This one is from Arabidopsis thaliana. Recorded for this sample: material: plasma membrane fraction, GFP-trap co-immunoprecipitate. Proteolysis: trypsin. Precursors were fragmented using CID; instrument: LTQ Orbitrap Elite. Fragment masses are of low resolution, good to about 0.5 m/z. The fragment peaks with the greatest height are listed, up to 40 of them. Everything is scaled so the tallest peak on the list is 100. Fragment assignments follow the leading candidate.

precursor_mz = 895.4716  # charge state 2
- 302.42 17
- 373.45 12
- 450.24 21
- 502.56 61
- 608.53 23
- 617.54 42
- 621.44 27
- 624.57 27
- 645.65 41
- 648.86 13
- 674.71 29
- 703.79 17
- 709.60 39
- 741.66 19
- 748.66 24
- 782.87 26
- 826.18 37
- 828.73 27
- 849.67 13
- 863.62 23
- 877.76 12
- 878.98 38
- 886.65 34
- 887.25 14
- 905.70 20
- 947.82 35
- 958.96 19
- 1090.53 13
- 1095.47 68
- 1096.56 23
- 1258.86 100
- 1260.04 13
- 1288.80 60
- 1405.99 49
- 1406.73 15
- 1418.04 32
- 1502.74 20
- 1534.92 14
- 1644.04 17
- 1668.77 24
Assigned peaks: 1258.86 y10, 1095.47 y9, 502.56 y4, 1288.80 b11, 1405.99 y11, 617.54 y5, 709.60 b12(2+), 947.82 b8, 886.65 precursor-H2O(2+), 1418.04 b12, 1096.56 y9+i, 958.96 y8, 703.79 y11(2+), 1644.04 b14, 1534.92 y12, 1260.04 y10+i, 373.45 y3
Ranking: {"VGVQ[Deamidated]FYHDLIDELLK": "90%"}
Calculated monoisotopic mass: 1788.9298 Da | Precursor error: -0.6 ppm | Bonds covered: 10 of 14 | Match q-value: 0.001 | Order not shown by the fragments: V1-V3